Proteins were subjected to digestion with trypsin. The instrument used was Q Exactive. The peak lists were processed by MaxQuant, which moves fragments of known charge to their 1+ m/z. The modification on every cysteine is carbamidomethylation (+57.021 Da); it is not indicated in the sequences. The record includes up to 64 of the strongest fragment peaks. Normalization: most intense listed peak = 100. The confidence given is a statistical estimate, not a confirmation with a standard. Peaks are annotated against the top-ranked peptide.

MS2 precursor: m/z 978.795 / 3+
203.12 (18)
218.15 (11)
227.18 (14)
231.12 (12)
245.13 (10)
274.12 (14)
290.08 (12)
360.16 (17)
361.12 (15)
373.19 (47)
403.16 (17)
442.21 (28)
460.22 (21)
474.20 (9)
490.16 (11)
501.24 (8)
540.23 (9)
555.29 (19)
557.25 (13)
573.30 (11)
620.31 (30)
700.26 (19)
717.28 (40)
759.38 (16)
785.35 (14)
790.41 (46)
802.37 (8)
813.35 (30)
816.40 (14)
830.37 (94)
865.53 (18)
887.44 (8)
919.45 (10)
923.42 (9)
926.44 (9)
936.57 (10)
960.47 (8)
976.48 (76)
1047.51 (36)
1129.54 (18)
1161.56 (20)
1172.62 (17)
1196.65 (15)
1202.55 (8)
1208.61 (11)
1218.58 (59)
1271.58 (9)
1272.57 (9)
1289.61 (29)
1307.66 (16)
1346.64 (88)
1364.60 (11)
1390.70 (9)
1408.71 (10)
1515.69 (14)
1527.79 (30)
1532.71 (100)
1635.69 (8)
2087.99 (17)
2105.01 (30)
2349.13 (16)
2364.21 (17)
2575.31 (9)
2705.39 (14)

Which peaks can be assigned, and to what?
m/z 218.15: y_2
m/z 620.31: y_5
m/z 790.41: y_7
m/z 919.45: y_8
m/z 976.48: y_9
m/z 1047.51: y_10
m/z 1161.56: y_11
m/z 1218.58: y_12
m/z 1289.61: y_13
m/z 1346.64: y_14
m/z 1532.71: y_15
m/z 2105.01: y_20
m/z 274.12: b_2
m/z 403.16: b_3
m/z 474.20: b_4
m/z 717.28: b_6
m/z 830.37: b_7
m/z 1202.55: b_10
m/z 1515.69: y_15-17
m/z 2087.99: y_20-17
m/z 700.26: b_6-17
m/z 813.35: b_7-17
m/z 1271.58: b_11-18
m/z 802.37: a_7
m/z 245.13: internal-PF
m/z 290.08: internal-CE
m/z 361.12: internal-CEA
m/z 373.19: internal-PFQ
m/z 460.22: internal-PFQS
m/z 490.16: internal-CEAE
m/z 573.30: internal-PFQSI
m/z 759.38: internal-PFQSIW
m/z 1272.57: b_11-18 isotope

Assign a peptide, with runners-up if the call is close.
ICEAENIPFQSIWGAGNAGEGICELAK
Posterior probability: 0.99

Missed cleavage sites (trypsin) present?
None present.

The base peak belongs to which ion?
m/z 1532.71 is identified as y_15, representing the last 15 residues (WGAGNAGEGICELAK), charge 1+.